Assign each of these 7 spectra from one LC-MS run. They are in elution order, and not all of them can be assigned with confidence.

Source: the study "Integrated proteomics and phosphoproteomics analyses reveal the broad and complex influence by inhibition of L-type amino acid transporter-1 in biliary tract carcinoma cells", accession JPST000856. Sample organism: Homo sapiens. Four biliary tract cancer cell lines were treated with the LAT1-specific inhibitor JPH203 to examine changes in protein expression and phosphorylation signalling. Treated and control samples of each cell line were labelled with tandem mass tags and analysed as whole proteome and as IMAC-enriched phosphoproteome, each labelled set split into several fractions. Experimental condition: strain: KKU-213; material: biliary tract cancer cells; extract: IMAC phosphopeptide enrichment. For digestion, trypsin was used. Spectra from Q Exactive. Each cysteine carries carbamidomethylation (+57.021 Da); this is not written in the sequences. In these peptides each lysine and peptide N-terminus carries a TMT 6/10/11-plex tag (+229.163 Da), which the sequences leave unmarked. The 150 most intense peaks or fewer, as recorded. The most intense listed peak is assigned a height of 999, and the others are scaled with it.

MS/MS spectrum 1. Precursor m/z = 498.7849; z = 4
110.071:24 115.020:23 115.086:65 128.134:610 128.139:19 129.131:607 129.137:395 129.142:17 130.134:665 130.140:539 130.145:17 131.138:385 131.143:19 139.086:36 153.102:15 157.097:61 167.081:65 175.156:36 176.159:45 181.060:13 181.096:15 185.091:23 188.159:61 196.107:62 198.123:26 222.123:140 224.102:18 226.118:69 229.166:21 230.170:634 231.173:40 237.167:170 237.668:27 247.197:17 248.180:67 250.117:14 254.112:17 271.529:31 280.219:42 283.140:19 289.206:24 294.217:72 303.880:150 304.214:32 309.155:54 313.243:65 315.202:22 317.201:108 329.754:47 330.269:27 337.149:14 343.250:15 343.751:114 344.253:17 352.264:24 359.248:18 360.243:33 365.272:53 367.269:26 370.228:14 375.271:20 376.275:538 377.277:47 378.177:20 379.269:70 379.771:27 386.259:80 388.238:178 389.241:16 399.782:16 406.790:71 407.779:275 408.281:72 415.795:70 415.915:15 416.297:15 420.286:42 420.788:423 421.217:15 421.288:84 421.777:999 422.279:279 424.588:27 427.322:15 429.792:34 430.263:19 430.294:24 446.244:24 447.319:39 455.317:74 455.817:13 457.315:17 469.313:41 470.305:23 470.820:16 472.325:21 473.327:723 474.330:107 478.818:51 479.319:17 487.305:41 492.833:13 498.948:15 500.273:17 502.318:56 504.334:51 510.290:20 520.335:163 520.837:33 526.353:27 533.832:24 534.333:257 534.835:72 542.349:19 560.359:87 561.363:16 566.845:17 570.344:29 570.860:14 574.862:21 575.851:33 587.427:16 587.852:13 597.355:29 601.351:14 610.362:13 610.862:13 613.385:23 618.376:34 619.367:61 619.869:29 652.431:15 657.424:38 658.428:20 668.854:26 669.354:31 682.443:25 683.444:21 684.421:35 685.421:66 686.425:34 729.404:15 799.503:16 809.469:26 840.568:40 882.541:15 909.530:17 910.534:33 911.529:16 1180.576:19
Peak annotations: {"376.275": "y1", "473.327": "y2", "237.167": "y2²⁺", "560.359": "y3", "317.201": "b1", "388.238": "b2", "421.777": "b4²⁺", "470.305": "b5²⁺", "534.333": "b6²⁺", "359.248": "y1-NH3", "455.317": "y2-H2O", "542.349": "y3-H2O", "370.228": "b2-H2O", "575.851": "b7-H3PO4²⁺", "619.367": "b8-H3PO4²⁺", "289.206": "a1", "360.243": "a2", "157.097": "internal SP-CO", "167.081": "internal SP-H2O", "185.091": "internal SP", "198.123": "internal PQ-CO", "226.118": "internal PQ", "526.353": "internal APK", "230.170": "cleaved tag", "128.134": "tag reporter", "128.139": "tag reporter", "129.131": "tag reporter", "129.137": "tag reporter", "129.142": "tag reporter", "130.134": "tag reporter", "130.140": "tag reporter", "130.145": "tag reporter", "131.138": "tag reporter", "131.143": "tag reporter", "231.173": "cleaved tag M+1", "237.668": "y2²⁺ M+1", "377.277": "y1 M+1", "389.241": "b2 M+1", "422.279": "b4²⁺ M+1", "474.330": "y2 M+1", "534.835": "b6²⁺ M+1", "561.363": "y3 M+1", "619.869": "b8-H3PO4²⁺ M+1"}
ID: SAPKPQT(+79.97)SPSPK
Probability: 65%
Could also be: SAPKPQTS(+79.97)PSPK 30%

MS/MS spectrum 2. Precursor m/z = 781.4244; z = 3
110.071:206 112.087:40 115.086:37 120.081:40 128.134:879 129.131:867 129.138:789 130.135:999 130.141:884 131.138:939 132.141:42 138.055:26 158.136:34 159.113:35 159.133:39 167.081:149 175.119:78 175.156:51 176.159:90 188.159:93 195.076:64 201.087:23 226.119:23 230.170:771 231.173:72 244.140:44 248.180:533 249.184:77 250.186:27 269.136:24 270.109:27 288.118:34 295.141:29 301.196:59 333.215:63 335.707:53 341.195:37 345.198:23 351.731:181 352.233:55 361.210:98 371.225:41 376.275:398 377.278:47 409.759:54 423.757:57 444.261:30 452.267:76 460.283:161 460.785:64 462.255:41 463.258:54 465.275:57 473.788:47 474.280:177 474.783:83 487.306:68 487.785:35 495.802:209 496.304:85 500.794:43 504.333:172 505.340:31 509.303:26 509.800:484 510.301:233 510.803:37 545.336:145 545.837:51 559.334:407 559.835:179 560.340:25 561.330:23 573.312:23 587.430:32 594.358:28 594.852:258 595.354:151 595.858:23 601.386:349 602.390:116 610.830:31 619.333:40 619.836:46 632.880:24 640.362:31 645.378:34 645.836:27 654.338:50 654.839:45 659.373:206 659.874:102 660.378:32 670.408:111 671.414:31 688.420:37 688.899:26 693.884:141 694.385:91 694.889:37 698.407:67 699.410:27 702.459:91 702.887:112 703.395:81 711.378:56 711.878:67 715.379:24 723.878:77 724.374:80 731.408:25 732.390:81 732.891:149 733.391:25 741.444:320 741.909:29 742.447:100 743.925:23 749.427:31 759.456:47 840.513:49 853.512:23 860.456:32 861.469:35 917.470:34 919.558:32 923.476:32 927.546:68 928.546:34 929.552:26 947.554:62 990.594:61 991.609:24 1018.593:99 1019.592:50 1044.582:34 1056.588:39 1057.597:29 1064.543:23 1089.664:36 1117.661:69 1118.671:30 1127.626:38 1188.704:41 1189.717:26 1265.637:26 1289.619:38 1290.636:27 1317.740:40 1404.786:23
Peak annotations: {"376.275": "y1", "504.333": "y2", "601.386": "y3", "301.196": "y3²⁺", "688.420": "y4", "759.456": "y5", "587.430": "b1", "702.459": "b2", "351.731": "b2²⁺", "423.757": "b4²⁺", "947.554": "b5", "474.280": "b5²⁺", "1018.593": "b6", "509.800": "b6²⁺", "1117.661": "b7", "559.334": "b7²⁺", "1188.704": "b8", "594.852": "b8²⁺", "1317.740": "b9", "659.373": "b9²⁺", "487.306": "y2-NH3", "670.408": "y4-H2O", "335.707": "y4-H2O²⁺", "741.444": "y5-H2O", "371.225": "y5-H2O²⁺", "840.513": "y6-H2O", "927.546": "y7-H3PO4", "1056.588": "y8-H3PO4", "1127.626": "y9-H3PO4", "465.275": "b5-H2O²⁺", "500.794": "b6-H2O²⁺", "693.884": "b10-H3PO4²⁺", "919.558": "a5", "990.594": "a6", "1089.664": "a7", "201.087": "internal AE", "226.119": "internal PQ", "230.170": "cleaved tag", "128.134": "tag reporter", "129.131": "tag reporter", "129.138": "tag reporter", "130.135": "tag reporter", "130.141": "tag reporter", "131.138": "tag reporter", "132.141": "tag reporter M+1", "231.173": "cleaved tag M+1", "352.233": "b2²⁺ M+1", "377.278": "y1 M+1", "474.783": "b5²⁺ M+1", "505.340": "y2 M+1", "510.301": "b6²⁺ M+1", "510.803": "b6²⁺ M+2", "559.835": "b7²⁺ M+1", "560.340": "b7²⁺ M+2", "595.354": "b8²⁺ M+1", "595.858": "b8²⁺ M+2", "602.390": "y3 M+1", "659.874": "b9²⁺ M+1", "660.378": "b9²⁺ M+2", "671.414": "y4-H2O M+1", "694.385": "b10-H3PO4²⁺ M+1", "694.889": "b10-H3PO4²⁺ M+2", "742.447": "y5-H2O M+1", "928.546": "y7-H3PO4 M+1", "929.552": "y7-H3PO4 M+2", "1019.592": "b6 M+1", "1057.597": "y8-H3PO4 M+1", "1118.671": "b7 M+1", "1189.717": "b8 M+1"}
ID: KN(+0.98)GSTAVAES(+79.97)VASPQK
Probability: 90%
Could also be: none in contention

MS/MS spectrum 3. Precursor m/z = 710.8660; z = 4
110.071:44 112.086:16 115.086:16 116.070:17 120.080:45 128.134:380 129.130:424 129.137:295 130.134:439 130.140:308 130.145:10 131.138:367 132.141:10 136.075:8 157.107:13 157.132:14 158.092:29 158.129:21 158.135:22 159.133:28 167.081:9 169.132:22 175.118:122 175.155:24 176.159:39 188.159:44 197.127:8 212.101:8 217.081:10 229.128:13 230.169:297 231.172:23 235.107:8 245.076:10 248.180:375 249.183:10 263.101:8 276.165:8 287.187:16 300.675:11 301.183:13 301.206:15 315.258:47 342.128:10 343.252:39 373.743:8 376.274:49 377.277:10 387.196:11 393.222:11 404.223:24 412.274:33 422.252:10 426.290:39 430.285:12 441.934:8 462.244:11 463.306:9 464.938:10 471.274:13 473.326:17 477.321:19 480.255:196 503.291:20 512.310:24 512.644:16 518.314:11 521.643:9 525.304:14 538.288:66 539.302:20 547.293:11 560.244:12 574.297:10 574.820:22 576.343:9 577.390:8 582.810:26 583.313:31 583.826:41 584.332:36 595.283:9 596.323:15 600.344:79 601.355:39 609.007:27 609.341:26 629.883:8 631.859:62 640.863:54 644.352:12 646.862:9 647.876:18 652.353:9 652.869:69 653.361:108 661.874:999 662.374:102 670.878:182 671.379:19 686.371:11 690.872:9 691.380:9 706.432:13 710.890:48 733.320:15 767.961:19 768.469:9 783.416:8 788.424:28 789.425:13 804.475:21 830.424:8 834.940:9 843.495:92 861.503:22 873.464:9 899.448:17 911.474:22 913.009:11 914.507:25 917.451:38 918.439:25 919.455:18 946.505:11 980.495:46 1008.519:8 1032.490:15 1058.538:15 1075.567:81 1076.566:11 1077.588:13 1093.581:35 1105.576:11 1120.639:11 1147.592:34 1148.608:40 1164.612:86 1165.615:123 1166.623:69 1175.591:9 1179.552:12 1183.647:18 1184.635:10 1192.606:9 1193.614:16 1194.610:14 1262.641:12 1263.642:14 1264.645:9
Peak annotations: {"175.118": "y1", "276.165": "y2", "404.223": "y3", "503.291": "y4", "600.344": "y5", "300.675": "y5²⁺", "788.424": "y7", "1032.490": "y9", "1179.552": "y10", "301.183": "b3²⁺", "441.934": "b9³⁺", "157.107": "y1-H2O", "158.092": "y1-NH3", "387.196": "y3-NH3", "583.313": "y5-NH3", "899.448": "y8-H2O", "913.009": "b14-H3PO4²⁺", "112.086": "immonium R-NH3", "120.080": "immonium F", "230.169": "cleaved tag", "128.134": "tag reporter", "129.130": "tag reporter", "129.137": "tag reporter", "130.134": "tag reporter", "130.140": "tag reporter", "130.145": "tag reporter", "131.138": "tag reporter", "132.141": "tag reporter M+1", "231.172": "cleaved tag M+1", "789.425": "y7 M+1"}
ID: RTNPPGGKGS(+79.97)GIFDESTPVQTR picked at isotope +1
Probability: 85%
Could also be: none in contention

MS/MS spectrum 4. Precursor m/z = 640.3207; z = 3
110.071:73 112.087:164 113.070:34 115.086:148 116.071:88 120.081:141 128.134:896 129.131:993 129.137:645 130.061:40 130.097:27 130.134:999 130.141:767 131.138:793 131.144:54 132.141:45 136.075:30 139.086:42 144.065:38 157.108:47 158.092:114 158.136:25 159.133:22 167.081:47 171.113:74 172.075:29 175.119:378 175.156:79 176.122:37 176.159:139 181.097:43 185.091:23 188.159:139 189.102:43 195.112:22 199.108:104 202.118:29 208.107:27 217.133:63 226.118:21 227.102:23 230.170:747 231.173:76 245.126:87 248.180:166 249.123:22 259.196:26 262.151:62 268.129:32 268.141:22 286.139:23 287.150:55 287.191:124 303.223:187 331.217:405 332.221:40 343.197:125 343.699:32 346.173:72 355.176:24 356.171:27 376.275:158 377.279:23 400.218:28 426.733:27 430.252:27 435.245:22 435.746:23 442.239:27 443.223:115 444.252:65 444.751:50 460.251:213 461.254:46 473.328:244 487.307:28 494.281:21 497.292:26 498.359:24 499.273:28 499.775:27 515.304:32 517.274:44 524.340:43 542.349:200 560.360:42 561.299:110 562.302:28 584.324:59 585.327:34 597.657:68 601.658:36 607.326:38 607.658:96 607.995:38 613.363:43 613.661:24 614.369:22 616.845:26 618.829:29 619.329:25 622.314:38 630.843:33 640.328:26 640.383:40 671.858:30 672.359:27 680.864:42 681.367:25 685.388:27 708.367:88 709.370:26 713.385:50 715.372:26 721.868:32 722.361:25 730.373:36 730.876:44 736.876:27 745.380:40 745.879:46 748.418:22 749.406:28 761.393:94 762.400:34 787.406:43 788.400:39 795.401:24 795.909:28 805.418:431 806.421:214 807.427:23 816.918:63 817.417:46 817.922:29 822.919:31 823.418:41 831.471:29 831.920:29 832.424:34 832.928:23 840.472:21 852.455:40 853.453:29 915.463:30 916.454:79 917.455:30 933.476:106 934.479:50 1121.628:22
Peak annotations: {"175.119": "y1", "262.151": "y2", "460.251": "y4", "561.299": "y5", "708.367": "y6", "805.418": "y7", "933.476": "y8", "618.829": "y10²⁺", "331.217": "b1", "515.304": "b3", "157.108": "y1-H2O", "158.092": "y1-NH3", "245.126": "y2-NH3", "346.173": "y3-NH3", "442.239": "y4-H2O", "443.223": "y4-NH3", "787.406": "y7-H2O", "915.463": "y8-H2O", "916.454": "y8-NH3", "745.380": "y13-H3PO4²⁺", "497.292": "b3-H2O", "584.324": "b4-H3PO4", "444.252": "b6-H3PO4²⁺", "680.864": "b10-H3PO4²⁺", "303.223": "a1", "487.307": "a3", "607.326": "precursor-H3PO4³⁺", "268.129": "internal PTS-H2O", "286.139": "internal PTS", "112.087": "immonium R-NH3", "120.081": "immonium F", "230.170": "cleaved tag", "128.134": "tag reporter", "129.131": "tag reporter", "129.137": "tag reporter", "130.134": "tag reporter", "130.141": "tag reporter", "131.138": "tag reporter", "131.144": "tag reporter", "132.141": "tag reporter M+1", "176.122": "y1 M+1", "231.173": "cleaved tag M+1", "332.221": "b1 M+1", "444.751": "b6-H3PO4²⁺ M+1", "461.254": "y4 M+1", "562.302": "y5 M+1", "585.327": "b4-H3PO4 M+1", "607.658": "precursor-H3PO4³⁺ M+1", "607.995": "precursor-H3PO4³⁺ M+2", "619.329": "y10²⁺ M+1", "681.367": "b10-H3PO4²⁺ M+1", "709.370": "y6 M+1", "745.879": "y13-H3PO4²⁺ M+1", "806.421": "y7 M+1", "807.427": "y7 M+2", "917.455": "y8-NH3 M+1", "934.479": "y8 M+1"}
ID: TPSS(+79.97)FRQPFTPTSR picked at isotope +1
Probability: 95%
Could also be: none in contention

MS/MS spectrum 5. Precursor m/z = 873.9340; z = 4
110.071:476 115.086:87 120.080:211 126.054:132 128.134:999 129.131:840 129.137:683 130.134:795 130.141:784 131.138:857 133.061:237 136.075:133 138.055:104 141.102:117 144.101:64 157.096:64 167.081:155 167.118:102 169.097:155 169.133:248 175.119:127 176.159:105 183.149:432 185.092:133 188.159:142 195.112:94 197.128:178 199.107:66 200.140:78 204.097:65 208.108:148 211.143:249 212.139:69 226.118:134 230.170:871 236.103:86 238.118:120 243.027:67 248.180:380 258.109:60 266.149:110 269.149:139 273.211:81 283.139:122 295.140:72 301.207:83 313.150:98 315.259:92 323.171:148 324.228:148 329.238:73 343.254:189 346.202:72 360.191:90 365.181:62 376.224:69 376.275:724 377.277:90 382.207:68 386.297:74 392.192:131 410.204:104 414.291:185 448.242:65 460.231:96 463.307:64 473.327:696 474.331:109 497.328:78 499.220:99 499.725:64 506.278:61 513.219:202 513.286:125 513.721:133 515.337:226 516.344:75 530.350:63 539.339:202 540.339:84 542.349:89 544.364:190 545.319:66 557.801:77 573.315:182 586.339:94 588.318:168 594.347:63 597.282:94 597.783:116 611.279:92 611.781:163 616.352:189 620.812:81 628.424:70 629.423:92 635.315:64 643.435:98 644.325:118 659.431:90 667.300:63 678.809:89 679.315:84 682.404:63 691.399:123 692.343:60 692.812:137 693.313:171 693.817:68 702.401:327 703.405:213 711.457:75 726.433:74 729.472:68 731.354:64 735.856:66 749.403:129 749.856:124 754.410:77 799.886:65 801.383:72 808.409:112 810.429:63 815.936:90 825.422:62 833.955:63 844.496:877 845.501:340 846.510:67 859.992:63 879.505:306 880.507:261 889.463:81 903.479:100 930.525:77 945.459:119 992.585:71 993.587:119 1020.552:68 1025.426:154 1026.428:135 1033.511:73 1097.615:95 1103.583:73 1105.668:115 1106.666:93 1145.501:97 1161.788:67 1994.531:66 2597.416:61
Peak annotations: {"376.275": "y1", "539.339": "y2", "702.401": "y3", "1097.615": "y7", "329.238": "b1", "588.318": "b4", "1025.426": "b7", "513.219": "b7²⁺", "611.279": "b9²⁺", "692.812": "b10²⁺", "810.429": "y12-H2O²⁺", "110.071": "immonium H", "136.075": "immonium Y", "230.170": "cleaved tag", "128.134": "tag reporter", "129.131": "tag reporter", "129.137": "tag reporter", "130.134": "tag reporter", "130.141": "tag reporter", "131.138": "tag reporter", "377.277": "y1 M+1", "513.721": "b7²⁺ M+1", "540.339": "y2 M+1", "611.781": "b9²⁺ M+1", "693.313": "b10²⁺ M+1", "693.817": "b10²⁺ M+2", "703.405": "y3 M+1", "1026.428": "b7 M+1"}
ID: VSGDY(+79.97)GHPVYIVQEMPPQSPANIYYK picked at isotope +2
Probability: 60%
Could also be: VSGDY(+79.97)GHPVYIVQEMPPQ(+0.98)SPANIYYK picked at isotope +1 10%; VSGDY(+79.97)GHPVYIVQEMPPQSPAN(+0.98)IYYK picked at isotope +1 5%

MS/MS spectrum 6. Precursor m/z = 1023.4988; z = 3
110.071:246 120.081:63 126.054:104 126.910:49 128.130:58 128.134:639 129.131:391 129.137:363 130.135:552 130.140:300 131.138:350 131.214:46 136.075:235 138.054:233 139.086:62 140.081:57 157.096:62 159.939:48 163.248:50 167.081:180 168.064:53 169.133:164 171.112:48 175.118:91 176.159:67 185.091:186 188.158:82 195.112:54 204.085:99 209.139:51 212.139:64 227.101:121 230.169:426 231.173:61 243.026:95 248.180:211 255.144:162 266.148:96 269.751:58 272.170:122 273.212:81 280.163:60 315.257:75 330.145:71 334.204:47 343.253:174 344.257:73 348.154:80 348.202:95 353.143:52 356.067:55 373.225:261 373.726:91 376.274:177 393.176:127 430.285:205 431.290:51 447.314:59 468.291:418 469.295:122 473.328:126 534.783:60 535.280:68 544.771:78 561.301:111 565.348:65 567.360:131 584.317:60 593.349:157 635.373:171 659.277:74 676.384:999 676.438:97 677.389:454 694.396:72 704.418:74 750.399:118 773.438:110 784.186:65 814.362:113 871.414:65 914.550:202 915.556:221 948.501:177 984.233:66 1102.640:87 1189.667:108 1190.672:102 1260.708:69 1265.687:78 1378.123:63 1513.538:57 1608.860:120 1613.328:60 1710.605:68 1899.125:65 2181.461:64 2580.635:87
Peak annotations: {"175.118": "y1", "272.170": "y2", "468.291": "y4", "567.360": "y5", "704.418": "y6", "914.550": "y8", "1102.640": "y10", "1189.667": "y11", "1260.708": "y12", "343.253": "b1", "430.285": "b2", "593.349": "b3", "871.414": "b5", "255.144": "y2-NH3", "676.384": "b4-H3PO4", "773.438": "b5-H3PO4", "315.257": "a1", "565.348": "a3", "330.145": "internal PSY-H2O", "348.154": "internal PSY", "348.202": "internal PLH", "110.071": "immonium H", "136.075": "immonium Y", "230.169": "cleaved tag", "128.130": "tag reporter", "128.134": "tag reporter", "129.131": "tag reporter", "129.137": "tag reporter", "130.135": "tag reporter", "130.140": "tag reporter", "131.138": "tag reporter", "231.173": "cleaved tag M+1", "344.257": "b1 M+1", "431.290": "b2 M+1", "469.295": "y4 M+1", "677.389": "b4-H3PO4 M+1", "915.556": "y8 M+1", "1190.672": "y11 M+1"}
ID: ISYT(+79.97)PPES(+79.97)PVPSYASSTPLHVPVPR picked at isotope +1
Probability: 60%
Could also be: ISYTPPES(+79.97)PVPS(+79.97)YASSTPLHVPVPR picked at isotope +1 10%; ISYT(+79.97)PPESPVPS(+79.97)YASSTPLHVPVPR picked at isotope +1 10%; ISYTPPES(+79.97)PVPSY(+79.97)ASSTPLHVPVPR picked at isotope +1 5%

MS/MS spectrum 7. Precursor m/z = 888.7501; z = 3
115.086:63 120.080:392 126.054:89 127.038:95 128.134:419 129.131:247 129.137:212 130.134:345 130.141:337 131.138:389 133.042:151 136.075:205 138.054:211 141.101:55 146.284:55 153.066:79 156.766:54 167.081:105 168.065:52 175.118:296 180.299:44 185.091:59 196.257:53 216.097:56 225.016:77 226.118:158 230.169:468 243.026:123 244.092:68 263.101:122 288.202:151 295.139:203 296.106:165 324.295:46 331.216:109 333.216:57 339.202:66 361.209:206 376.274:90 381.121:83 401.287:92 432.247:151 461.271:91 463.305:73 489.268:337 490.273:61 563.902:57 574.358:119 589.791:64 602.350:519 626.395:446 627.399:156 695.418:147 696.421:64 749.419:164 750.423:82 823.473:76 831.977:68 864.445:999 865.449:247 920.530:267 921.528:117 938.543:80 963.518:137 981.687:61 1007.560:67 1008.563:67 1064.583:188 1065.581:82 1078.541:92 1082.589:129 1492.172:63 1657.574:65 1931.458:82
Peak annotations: {"175.118": "y1", "288.202": "y2", "401.287": "y3", "626.395": "y5", "361.209": "b1", "432.247": "b2", "489.268": "b3", "602.350": "b4", "749.419": "b5", "864.445": "b6", "963.518": "b7", "695.418": "y6-H3PO4", "823.473": "y7-H3PO4", "920.530": "y8-H3PO4", "1007.560": "y9-H3PO4", "1064.583": "y10-H3PO4", "333.216": "a1", "461.271": "a3", "574.358": "a4", "167.081": "internal SP-H2O", "185.091": "internal SP", "216.097": "internal NT", "226.118": "internal PQ", "263.101": "internal FD", "339.202": "internal PQL", "381.121": "internal CYG", "120.080": "immonium F", "133.042": "immonium C(cam)", "136.075": "immonium Y", "230.169": "cleaved tag", "128.134": "tag reporter", "129.131": "tag reporter", "129.137": "tag reporter", "130.134": "tag reporter", "130.141": "tag reporter", "131.138": "tag reporter", "490.273": "b3 M+1", "627.399": "y5 M+1", "696.421": "y6-H3PO4 M+1", "750.423": "b5 M+1", "865.449": "b6 M+1", "921.528": "y8-H3PO4 M+1", "1008.563": "y9-H3PO4 M+1", "1065.581": "y10-H3PO4 M+1"}
ID: MAGIFDVNTCYGSPQS(+79.97)PQLIR picked at isotope +1
Probability: 80%
Could also be: MAGIFDVN(+0.98)T(+79.97)CYGSPQSPQLIR 15%